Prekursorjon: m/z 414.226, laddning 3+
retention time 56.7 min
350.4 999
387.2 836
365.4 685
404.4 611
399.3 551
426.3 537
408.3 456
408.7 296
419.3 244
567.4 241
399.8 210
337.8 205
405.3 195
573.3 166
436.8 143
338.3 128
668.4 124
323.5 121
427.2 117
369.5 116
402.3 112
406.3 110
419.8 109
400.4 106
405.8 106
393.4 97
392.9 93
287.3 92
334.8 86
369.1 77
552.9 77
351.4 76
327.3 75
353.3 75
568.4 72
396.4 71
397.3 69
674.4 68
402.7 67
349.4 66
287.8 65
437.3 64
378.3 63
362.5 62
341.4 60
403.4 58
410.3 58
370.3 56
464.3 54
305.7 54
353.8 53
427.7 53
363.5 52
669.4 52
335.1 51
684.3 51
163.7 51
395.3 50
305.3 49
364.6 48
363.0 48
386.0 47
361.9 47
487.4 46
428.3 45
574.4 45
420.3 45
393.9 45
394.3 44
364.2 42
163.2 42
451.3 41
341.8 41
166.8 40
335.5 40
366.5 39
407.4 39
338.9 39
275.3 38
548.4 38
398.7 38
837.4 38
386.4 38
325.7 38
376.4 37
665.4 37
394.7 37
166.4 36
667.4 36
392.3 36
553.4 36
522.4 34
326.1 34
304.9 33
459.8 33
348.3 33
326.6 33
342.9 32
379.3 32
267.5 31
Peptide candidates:
  (+304.21)-VYTM(+15.99)GPPR - 0.95
Mods: an iTRAQ 8-plex tag on the N-terminus and oxidation on M4
Molecular formula: C48[13C]7H89N14[15N]O15S
Backbone bonds with an ion: 5 of 7
Precursor neutral mass: 1239.656 Da
Residues the ladder does not order: P6-R8
Fragment annotation: y5 2+ (287.3), b3 2+ (334.8), y6 2+ (337.8), a1 (376.4), b4-H2O 2+ (399.3), b1 (404.4), b1 isotope (405.3), y7 2+ (419.3), y4 (426.3), y4 isotope (427.2), b5 2+ (436.8), b2 (567.4), b2 isotope (568.4), y5 (573.3), y5 isotope (574.4), b3 (668.4), b3 isotope (669.4), y6 (674.4), y7 (837.4)

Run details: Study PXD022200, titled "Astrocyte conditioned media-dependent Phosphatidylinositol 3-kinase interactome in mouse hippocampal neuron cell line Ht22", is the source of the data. The biological source of the sample is Mus musculus. The proteins were cleaved with trypsin. Acquisition details: instrument Orbitrap Fusion, fragmentation CID. Low-resolution MS/MS; allow 0.5 m/z on fragment masses.